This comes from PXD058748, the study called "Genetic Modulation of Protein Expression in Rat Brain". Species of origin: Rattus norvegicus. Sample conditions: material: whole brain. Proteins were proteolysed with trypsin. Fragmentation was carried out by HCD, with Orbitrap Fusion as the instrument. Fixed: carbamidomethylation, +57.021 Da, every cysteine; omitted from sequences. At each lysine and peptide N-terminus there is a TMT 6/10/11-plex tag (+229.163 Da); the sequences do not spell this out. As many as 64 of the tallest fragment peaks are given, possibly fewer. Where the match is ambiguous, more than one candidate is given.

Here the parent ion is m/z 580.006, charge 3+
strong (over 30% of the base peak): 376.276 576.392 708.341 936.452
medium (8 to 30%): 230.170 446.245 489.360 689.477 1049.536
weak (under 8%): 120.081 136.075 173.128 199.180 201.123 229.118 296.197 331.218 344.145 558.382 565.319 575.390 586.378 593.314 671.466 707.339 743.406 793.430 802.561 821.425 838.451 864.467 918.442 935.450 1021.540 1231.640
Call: TDFDLDIISLK - 99%
PTMs: only the fixed ones | Elemental formula: C74[13C]8H134N14[15N]2O24 | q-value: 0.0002 | From protein: Glutamate receptor ionotropic, kainate 3 (Grik3, P42264) | Location: 388-398 | Residues the ladder does not order: none
Fragment matches: 936.452 (b6); 576.392 (y3); 708.341 (b4); 376.276 (y1); 489.360 (y2); 689.477 (y4); 446.245 (b2); 230.170 (tag ion); 1049.536 (b7); 821.425 (b5); 593.314 (b3); 201.123 (internal-IS); 120.081 (imm(F)); 173.128 (internal-IS-CO); 229.118 (internal-DL); 331.218 (b1); 1021.540 (a7); 918.442 (b6-H2O); 558.382 (y3-H2O); 1231.640 (b9-H2O); 671.466 (y4-H2O); 565.319 (a3); 344.145 (internal-DLD); 802.561 (y5); 793.430 (a5)